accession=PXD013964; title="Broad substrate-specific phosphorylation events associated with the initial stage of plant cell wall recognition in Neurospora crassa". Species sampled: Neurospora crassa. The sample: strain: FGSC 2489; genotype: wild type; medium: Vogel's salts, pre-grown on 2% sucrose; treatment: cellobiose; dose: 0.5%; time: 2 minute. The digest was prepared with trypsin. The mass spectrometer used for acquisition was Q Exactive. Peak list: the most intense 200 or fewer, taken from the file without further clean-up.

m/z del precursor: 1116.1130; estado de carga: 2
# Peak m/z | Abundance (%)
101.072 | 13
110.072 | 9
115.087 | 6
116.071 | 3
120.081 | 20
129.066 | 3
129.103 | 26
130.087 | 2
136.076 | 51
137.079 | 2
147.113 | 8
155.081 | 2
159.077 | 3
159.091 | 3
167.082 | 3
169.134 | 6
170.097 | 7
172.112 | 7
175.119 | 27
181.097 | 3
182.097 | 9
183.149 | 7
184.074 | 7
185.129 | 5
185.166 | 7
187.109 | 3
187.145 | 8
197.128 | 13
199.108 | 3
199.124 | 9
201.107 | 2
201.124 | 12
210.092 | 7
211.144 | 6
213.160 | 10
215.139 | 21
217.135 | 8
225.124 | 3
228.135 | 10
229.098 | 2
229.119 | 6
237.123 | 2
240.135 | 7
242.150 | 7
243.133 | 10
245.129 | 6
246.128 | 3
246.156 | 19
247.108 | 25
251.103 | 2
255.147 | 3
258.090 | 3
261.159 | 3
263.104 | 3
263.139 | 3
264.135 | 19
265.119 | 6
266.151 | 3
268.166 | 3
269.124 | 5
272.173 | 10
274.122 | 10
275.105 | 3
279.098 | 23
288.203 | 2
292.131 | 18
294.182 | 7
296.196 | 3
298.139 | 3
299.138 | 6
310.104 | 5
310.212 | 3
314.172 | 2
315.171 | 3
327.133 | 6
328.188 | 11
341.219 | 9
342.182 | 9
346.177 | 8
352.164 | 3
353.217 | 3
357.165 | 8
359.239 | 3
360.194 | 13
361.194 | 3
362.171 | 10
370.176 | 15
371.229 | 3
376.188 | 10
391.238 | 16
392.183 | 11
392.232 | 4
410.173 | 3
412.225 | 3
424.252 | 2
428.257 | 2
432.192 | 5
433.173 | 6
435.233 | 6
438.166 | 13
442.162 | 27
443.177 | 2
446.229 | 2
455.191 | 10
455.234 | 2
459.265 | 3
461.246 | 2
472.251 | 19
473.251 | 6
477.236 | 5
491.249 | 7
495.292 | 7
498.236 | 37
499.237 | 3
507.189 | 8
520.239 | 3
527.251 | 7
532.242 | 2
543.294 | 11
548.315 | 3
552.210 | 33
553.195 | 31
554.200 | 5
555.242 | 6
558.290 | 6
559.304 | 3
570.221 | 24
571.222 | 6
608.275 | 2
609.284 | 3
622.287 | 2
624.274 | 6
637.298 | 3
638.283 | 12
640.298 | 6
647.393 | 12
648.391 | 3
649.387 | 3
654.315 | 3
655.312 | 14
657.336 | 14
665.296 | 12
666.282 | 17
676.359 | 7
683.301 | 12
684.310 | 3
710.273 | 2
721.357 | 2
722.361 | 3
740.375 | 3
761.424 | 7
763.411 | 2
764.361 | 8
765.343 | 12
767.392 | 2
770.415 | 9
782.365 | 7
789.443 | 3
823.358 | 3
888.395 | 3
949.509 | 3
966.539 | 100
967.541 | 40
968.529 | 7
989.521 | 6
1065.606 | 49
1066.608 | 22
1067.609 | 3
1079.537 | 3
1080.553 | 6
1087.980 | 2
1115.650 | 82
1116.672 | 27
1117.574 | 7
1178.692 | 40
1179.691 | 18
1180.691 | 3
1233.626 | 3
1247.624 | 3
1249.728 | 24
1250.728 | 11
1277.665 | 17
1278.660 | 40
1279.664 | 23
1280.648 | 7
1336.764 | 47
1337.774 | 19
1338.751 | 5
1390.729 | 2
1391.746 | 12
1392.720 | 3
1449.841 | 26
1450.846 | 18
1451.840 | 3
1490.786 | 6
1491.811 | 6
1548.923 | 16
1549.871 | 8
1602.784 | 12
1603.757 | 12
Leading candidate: QYYDIVLSAIVPVLNAPEAR - 99%
Formula: C103H163N25O30 | Error: +5.2 ppm | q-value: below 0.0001 | Protein match: Importin subunit beta-3 (NCU02357, Q7S4W9) | Species: Neurospora crassa | Observed mass: 2230.211 Da | Order not shown by the fragments: Q1-Y2, P12-V13, P17-E18
Identified fragments: a1+ 101.07, immonium Y 136.08, immonium Y iso1 137.08, internal SA 159.08, internal VP-CO 169.13, y1+ 175.12, internal AI 185.13, internal IV-CO 185.17, internal VP 197.13, internal LS 201.12, internal IV 213.16, internal LN 228.14, internal DI 229.12, y2+ 246.16, internal YD-CO 251.10, a2+ 264.14, b2-H2O+ 274.12, b2-NH3+ 275.11, internal YD 279.10, b2+ 292.13, internal VPV 296.20, internal APE 298.14, internal YY-CO 299.14, internal IVP 310.21, internal YY 327.13, internal DIV 328.19, internal VLSA 371.23, internal YDI 392.18, b3-NH3+ 438.17, internal YYD 442.16, b3+ 455.19, y4+ 472.25, y4+ iso1 473.25, internal YDIV 491.25, internal PVLNA 495.29, y5+ 543.29, b4-H2O+ 552.21, b4-NH3+ 553.20, b4-NH3+ iso1 554.20, internal YYDI 555.24, b4+ 570.22, b4+ iso1 571.22, y6-NH3+ 640.30, a5+ 655.31, y6+ 657.34, b5-H2O+ 665.30, b5-NH3+ 666.28, b5+ 683.30, b5+ iso1 684.31, b6-H2O+ 764.36, b6-NH3+ 765.34, y7+ 770.42, b6+ 782.37, y9-NH3+ 949.51, y9+ 966.54, y9+ iso1 967.54, y10+ 1065.61, y10+ iso1 1066.61, y10+ iso2 1067.61, y11+ 1178.69, y11+ iso1 1179.69, y11+ iso2 1180.69, y12+ 1249.73, y12+ iso1 1250.73, y13+ 1336.76, y13+ iso1 1337.77, y14+ 1449.84, y14+ iso1 1450.85, y14+ iso2 1451.84, y15+ 1548.92